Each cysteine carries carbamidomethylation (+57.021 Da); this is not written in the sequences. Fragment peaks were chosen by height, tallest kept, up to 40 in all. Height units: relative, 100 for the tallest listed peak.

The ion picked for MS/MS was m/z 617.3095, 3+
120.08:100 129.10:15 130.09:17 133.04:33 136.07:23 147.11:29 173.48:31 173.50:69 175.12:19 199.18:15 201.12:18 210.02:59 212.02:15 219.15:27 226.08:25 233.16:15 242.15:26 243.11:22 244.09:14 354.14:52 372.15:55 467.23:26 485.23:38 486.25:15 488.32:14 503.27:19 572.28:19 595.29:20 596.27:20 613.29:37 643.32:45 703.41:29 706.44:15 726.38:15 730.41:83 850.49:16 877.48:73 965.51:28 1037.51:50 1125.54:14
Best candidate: ENQLQLSCFINQEVK
ID confidence: firm
Next best: none in contention
Formula: C79H128N22O27S; Calculated mass: 1848.9040 Da; Precursor error: +1.4 ppm; Explained intensity: 62%; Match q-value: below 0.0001; From protein: Ubiquitin carboxyl-terminal hydrolase 14 (Usp14, Q9JMA1); Neutral mass: 1848.907 Da; Order not shown by the fragments: E1-N2, I10-V14
Peak identities: [(147.11, "y1"), (730.41, "y6"), (877.48, "y7"), (1037.51, "y8"), (244.09, "b2"), (372.15, "b3"), (485.23, "b4"), (613.29, "b5"), (726.38, "b6"), (129.10, "y1-H2O"), (130.09, "y1-NH3"), (486.25, "y4-NH3"), (226.08, "b2-H2O"), (354.14, "b3-H2O"), (467.23, "b4-H2O"), (595.29, "b5-H2O"), (596.27, "b5-NH3"), (201.12, "internal LS"), (242.15, "internal QL"), (243.11, "internal NQ"), (120.08, "imm. F"), (133.04, "imm. C(cam)")]
Probably mixed in: HTVYAALQDFSQVTLR (3+, m/z 616.99): y1 175.12, b5 572.28, b6 643.32, y6 703.41, y8 965.51

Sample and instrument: Source organism: Mus musculus. enzyme=trypsin. MS instrument: Orbitrap Fusion Lumos | fragmentation: HCD.